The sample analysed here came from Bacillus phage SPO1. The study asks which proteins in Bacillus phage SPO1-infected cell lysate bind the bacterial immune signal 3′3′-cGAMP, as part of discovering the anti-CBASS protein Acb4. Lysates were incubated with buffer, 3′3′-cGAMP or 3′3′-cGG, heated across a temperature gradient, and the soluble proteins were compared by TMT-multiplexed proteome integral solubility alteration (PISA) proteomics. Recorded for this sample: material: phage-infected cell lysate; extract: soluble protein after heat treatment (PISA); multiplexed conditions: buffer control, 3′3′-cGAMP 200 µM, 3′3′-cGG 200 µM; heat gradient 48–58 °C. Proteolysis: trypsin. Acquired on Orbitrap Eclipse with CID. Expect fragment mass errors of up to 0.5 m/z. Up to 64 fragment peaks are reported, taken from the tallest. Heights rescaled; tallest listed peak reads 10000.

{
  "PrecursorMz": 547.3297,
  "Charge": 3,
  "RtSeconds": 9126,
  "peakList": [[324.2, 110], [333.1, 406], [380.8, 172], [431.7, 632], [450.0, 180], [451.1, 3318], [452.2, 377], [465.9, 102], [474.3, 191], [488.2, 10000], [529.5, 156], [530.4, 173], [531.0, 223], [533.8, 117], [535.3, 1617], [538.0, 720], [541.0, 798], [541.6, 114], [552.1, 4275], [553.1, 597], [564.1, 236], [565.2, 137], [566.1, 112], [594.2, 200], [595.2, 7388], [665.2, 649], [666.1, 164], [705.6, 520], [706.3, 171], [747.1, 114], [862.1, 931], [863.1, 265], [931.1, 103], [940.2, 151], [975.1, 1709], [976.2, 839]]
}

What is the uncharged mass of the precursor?
1638.967 Da, i.e. (m/z − 1.00728) × 3.

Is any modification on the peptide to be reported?
Yes, the following: a TMTpro tag on the N-terminus and a TMTpro tag on K9.

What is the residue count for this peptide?
Residues: 9.

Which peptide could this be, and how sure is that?
1) (tmtpro)-EELADLITK(tmtpro), 0.99

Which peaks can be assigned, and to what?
{"451.1": "y1", "552.1": "y2", "665.2": "y3", "333.1": "y3++", "862.1": "b5", "431.7": "b5++", "975.1": "b6", "488.2": "b6++", "595.2": "b8++", "452.2": "y1 13C", "553.1": "y2 13C", "666.1": "y3 13C", "863.1": "b5 13C", "976.2": "b6 13C"}

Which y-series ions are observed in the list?
y1, y2 and y3.

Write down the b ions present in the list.
b5, b6 and b8.

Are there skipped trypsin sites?
No site was missed.